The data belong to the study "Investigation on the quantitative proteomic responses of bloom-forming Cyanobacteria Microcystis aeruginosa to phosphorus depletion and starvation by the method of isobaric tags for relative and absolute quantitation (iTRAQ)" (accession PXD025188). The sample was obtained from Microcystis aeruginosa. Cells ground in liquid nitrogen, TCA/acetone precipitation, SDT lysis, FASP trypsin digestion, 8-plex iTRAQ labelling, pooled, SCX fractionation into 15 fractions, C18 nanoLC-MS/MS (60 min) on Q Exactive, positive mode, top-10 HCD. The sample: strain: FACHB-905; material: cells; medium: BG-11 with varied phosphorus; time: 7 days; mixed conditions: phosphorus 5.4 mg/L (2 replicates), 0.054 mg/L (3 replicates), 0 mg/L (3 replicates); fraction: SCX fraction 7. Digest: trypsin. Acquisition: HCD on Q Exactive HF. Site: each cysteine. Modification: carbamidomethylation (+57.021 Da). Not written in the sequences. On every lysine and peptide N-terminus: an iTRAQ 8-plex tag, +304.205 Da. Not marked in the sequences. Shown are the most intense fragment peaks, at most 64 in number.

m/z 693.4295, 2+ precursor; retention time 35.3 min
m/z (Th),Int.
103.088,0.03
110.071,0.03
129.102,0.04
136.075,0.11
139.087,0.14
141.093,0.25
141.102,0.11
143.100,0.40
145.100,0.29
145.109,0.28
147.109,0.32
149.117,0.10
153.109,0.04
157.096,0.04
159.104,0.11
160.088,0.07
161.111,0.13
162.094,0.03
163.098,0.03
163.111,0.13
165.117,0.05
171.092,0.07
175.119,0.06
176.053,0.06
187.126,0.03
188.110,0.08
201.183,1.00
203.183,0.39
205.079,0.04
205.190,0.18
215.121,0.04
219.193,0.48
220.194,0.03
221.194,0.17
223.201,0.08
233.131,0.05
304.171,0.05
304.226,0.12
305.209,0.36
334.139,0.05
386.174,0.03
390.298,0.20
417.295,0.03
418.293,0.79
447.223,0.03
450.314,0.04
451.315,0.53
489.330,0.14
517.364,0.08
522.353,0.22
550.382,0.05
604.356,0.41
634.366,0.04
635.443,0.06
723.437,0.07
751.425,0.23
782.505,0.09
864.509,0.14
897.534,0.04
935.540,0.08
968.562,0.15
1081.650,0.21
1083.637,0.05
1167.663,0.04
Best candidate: IADFIAK [0.99]
Formula: C51[13C]14H108N14[15N]2O16
Theoretical neutral mass: 1384.8540 Da
Error: -6.9 ppm
Intensity explained: 36%
Bond coverage: 6 of 6
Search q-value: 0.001
Protein's organism: Microcystis aeruginosa
Fragment assignments: 451.315 (y1) | 522.353 (y2) | 635.443 (y3) | 782.505 (y4) | 897.534 (y5) | 968.562 (y6) | 418.293 (b1) | 489.330 (b2) | 604.356 (b3) | 751.425 (b4) | 864.509 (b5) | 935.540 (b6) | 390.298 (a1) | 334.139 (internal ADF) | 447.223 (internal ADFI) | 305.209 (tag ion)